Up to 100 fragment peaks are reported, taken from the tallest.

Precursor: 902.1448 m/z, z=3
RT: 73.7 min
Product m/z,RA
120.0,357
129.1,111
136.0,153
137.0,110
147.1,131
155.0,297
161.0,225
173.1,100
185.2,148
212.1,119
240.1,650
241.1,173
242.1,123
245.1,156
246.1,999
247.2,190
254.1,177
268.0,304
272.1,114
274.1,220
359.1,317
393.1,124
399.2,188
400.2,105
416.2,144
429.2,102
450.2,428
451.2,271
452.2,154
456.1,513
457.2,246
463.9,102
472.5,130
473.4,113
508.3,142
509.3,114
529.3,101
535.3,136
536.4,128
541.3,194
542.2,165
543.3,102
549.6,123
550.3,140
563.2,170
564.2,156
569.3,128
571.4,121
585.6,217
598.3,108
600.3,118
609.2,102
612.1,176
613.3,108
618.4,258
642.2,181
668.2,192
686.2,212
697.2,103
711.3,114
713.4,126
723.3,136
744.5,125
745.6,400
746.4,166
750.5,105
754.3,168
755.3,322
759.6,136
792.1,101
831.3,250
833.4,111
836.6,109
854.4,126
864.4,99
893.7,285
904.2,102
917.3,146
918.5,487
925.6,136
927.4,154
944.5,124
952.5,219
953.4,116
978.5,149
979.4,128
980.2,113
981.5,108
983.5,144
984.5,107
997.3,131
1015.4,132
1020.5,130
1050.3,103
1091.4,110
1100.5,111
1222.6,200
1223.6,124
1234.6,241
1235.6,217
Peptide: FHFASIQIATAFPSSFPNVLGLPDK (prob. 0.98)
Modifications: none
Calculated monoisotopic mass: 2703.4061 Da
Explained intensity: 15%
Bonds covered: 11 of 24
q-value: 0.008
Protein match: Tryptophan--tRNA ligase, cytoplasmic (WRS1, Q12109)
Taxon: Saccharomyces cerevisiae
Neutral mass: 2703.413 Da
What each peak is: 147.1 is y1, 359.1 is y3, 529.3 is y5, 642.2 is y6, 952.5 is y9, 686.2 is y13^2, 759.6 is y14^2, 831.3 is b7, 416.2 is b7^2, 944.5 is b8, 1015.4 is b9, 508.3 is b9^2, 925.6 is b17^2, 120.0 is imm(F), 953.4 is y9 M+1

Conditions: The analysed material came from Saccharomyces cerevisiae. Sample details: material: chromatin fraction. The proteins underwent trypsin digestion. Acquired on Orbitrap Fusion with HCD. MS2 resolution: low (0.5 m/z tolerance).